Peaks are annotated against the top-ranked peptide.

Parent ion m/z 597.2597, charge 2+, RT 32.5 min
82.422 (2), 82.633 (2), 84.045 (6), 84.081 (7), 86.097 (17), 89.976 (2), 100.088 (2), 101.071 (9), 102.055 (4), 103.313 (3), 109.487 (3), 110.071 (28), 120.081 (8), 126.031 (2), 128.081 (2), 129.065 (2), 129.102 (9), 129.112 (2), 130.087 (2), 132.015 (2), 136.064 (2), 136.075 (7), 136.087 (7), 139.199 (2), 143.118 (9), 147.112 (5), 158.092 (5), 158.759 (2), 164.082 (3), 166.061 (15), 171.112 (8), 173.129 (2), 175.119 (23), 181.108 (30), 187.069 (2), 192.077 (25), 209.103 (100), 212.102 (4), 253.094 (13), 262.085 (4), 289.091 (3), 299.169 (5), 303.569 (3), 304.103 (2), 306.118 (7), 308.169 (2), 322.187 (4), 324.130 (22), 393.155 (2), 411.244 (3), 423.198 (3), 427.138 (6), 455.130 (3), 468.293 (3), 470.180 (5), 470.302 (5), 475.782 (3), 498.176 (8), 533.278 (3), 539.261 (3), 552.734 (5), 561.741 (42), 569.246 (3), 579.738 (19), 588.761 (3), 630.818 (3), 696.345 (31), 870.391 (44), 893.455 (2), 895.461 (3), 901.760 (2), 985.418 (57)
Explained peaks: imm H = 110.071; imm F = 120.081; imm R = 129.112; imm Y = 136.075; y1-NH3+ = 158.092; y1+ = 175.119; a2+ = 181.108; b2+ = 209.103; int PN = 212.102; int HD = 253.094; b3-H2O+ = 306.118; y2+ = 322.187; b3+ = 324.130; int HDC[+71.0371] = 427.138; a4+ = 470.180; b4+ = 498.176; y8-H2O++ = 552.734; y8++ = 561.741; y5+ = 696.345; y6+ = 870.391; y7+ = 985.418
Possible peptides:
1. AHDC[+71.0371]PNYFR, near certain, 99%
Elemental formula: C52H72N16O15S | Mass error: -3.0 ppm | Bonds covered: 6 of 8 | Source protein: Aldo-keto reductase family 7 member A2 (AKR7A2, A0AAA9S338) | Species: Bos taurus | Stretches of unproven order: P5-Y7

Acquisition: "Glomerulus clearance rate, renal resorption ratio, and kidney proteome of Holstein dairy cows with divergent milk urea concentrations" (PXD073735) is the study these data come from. The sample comes from Bos taurus. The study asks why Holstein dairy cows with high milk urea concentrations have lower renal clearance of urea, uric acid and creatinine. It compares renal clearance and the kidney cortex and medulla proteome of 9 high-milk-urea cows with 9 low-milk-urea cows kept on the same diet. The sample: strain: German Holstein; material: kidney cortex and medulla; medium: total mixed ration, 15% crude protein. Digestion protease: trypsin. The instrument used was Q Exactive HF.